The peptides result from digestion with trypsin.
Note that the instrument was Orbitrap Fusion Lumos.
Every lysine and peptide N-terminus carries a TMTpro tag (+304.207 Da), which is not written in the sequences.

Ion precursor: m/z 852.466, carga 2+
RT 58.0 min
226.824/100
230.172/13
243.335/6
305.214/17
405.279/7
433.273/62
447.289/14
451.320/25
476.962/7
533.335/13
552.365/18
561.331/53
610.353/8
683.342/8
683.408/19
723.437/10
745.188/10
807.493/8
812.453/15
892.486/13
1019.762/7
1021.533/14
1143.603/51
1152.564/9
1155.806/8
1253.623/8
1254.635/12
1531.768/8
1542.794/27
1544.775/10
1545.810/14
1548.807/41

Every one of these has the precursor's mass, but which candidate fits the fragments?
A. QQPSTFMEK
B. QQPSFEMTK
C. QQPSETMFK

B

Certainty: almost certain, 99%
Fragment matches: whole tag (305.214), a1 (405.279), b1 (433.273), y1 (451.320), a2 (533.335), y2 (552.365), b2 (561.331), y3 (683.408), y4 (812.453), b5 (892.486), b6 (1021.533), y7 (1143.603), b7 (1152.564), b8 (1253.623), y8-NH3 (1254.635)